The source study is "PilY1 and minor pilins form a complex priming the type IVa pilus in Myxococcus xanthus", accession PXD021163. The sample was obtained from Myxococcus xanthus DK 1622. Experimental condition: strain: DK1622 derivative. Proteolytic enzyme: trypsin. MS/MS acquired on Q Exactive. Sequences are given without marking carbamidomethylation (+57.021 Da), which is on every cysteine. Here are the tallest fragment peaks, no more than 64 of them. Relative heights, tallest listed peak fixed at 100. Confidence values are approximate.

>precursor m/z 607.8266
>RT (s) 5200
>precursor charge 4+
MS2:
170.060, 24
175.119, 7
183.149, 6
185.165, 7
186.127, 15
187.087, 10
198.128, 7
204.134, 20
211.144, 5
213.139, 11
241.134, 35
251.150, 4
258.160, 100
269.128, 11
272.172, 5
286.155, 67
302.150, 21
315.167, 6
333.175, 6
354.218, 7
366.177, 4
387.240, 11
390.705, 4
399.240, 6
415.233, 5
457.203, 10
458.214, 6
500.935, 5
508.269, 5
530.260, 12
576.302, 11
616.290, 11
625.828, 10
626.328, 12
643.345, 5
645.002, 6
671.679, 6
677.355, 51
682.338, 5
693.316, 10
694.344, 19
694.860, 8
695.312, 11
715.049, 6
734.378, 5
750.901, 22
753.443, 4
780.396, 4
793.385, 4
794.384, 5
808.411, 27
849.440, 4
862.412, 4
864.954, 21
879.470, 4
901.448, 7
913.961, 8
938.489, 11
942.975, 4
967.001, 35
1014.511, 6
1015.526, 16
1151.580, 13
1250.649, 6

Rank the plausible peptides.
WVLPGFIDLHVHLREPGEEGK
Reliability: near certain, 99%

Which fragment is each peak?
183.15 (int LP-CO); 204.13 (y2); 211.14 (int LP); 251.15 (int LH); 258.16 (a2); 286.16 (b2); 302.15 (int PGF); 315.17 (y3-H2O); 333.18 (y3); 366.18 (int DLH); 399.24 (b3); 415.23 (int LPGF); 500.94 (y13^3); 508.27 (y18^4); 530.26 (int PGFID); 616.29 (y6); 625.83 (y11^2); 626.33 (y11^2 isotope); 643.35 (int PGFIDL); 645.00 (y17^3); 677.36 (y18^3); 715.05 (y19^3); 750.90 (y13^2); 808.41 (y14^2); 864.95 (y15^2); 938.49 (y16^2); 967.00 (y17^2); 1014.51 (y9); 1015.53 (y18^2); 1151.58 (y10); 1250.65 (y11)